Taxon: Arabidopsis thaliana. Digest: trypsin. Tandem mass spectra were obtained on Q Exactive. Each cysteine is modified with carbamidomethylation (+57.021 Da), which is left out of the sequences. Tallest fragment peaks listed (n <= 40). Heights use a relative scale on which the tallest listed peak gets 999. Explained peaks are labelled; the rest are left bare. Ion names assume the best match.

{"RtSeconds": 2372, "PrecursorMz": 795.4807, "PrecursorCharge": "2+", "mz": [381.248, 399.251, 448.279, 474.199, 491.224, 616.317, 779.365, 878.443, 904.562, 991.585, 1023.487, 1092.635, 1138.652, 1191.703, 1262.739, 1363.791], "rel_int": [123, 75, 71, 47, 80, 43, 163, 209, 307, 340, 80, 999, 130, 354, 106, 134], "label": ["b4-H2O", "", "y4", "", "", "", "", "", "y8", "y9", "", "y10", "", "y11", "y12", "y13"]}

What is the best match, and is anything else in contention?
LLTAVTSPVFLSTLK
Confidence: near certain, 99%

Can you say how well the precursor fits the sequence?
The calculated value is m/z 795.4793, and the resulting error is +1.8 ppm.

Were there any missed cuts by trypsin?
No, none.

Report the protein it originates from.
Esterase/lipase/thioesterase family protein (ELT4, Q9FLL7), residues 398 to 412 (not unique: other genes encoding it, 3).

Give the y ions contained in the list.
y4, y8, y9, y10, y11, y12 and y13.